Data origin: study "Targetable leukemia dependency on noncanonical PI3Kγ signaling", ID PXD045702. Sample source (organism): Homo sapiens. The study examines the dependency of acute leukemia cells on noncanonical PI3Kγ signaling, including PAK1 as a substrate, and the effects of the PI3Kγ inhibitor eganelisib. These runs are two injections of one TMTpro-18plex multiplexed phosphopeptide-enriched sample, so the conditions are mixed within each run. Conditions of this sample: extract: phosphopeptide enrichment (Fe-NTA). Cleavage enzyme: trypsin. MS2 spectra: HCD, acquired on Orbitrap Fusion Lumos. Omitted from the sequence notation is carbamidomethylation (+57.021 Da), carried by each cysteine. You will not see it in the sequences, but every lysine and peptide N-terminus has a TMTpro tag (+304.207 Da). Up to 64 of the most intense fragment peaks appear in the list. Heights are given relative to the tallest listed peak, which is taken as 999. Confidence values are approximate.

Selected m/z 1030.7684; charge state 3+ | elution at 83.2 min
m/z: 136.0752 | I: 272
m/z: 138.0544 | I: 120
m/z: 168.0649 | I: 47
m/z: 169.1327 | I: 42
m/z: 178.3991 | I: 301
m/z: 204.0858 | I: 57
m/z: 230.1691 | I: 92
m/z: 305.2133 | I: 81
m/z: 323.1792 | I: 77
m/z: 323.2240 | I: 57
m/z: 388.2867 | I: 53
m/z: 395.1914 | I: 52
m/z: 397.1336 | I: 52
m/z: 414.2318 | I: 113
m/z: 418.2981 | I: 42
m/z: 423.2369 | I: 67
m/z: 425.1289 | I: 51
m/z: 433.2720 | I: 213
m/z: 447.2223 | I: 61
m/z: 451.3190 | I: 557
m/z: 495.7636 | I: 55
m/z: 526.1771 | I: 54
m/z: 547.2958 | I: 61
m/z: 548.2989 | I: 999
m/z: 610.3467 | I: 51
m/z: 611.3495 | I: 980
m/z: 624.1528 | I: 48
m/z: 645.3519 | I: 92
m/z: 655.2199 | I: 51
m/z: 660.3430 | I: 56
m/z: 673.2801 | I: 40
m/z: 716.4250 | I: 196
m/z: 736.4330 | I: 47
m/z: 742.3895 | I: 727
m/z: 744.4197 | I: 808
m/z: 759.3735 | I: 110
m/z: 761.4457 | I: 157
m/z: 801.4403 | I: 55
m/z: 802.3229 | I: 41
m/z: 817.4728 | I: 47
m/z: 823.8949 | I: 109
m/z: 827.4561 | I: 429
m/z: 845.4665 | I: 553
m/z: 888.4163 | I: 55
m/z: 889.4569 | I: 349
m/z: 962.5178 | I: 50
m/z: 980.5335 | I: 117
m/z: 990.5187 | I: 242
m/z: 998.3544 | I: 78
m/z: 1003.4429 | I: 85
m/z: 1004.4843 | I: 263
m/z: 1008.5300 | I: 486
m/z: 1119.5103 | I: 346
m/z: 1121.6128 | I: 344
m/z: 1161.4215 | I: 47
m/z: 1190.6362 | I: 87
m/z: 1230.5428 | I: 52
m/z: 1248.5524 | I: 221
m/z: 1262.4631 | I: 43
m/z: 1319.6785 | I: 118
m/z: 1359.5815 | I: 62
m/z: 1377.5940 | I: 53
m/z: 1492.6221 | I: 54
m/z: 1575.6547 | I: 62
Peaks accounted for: 451.3190 [y1 +K], 611.3495 [y2 +C], 742.3895 [y3 +M], 889.4569 [y4 +F], 1004.4843 [y5 +D], 1119.5103 [y6 +D], 1248.5524 [y7 +E], 1377.5940 [y8 +E], 1492.6221 [y9 +D], 433.2720 [b1 +Q], 548.2989 [b2 +D], 645.3519 [b3 +P], 744.4197 [b4 +V], 845.4665 [b5 +T], 1008.5300 [b6 +Y], 1121.6128 [b7 +I], 1230.5428 [y7-H2O], 1359.5815 [y8-H2O], 1575.6547 [y10-H3PO4], 827.4561 [b5-H2O], 990.5187 [b6-H2O], 1190.6362 [b8-H3PO4], 1319.6785 [b9-H3PO4], 716.4250 [a4], 817.4728 [a5], 980.5335 [a6], 136.0752 [imm Y], 305.2133 [cleaved tag]
Leading candidate: QDPVTYIS(+79.97)ET(+79.97)DEEDDFMCK, probability 99%
Chemical formula: C113[13C]14H196N24[15N]4O52P2S2 | Calculated monoisotopic mass: 3089.2821 Da | Precursor error: +0.4 ppm | Share of listed intensity explained: 77% | Bond coverage: 16 of 18 | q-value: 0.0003 | From protein: Replication factor C subunit 1 (RFC1, P35251) | Position in protein: 101-119 | Species: Homo sapiens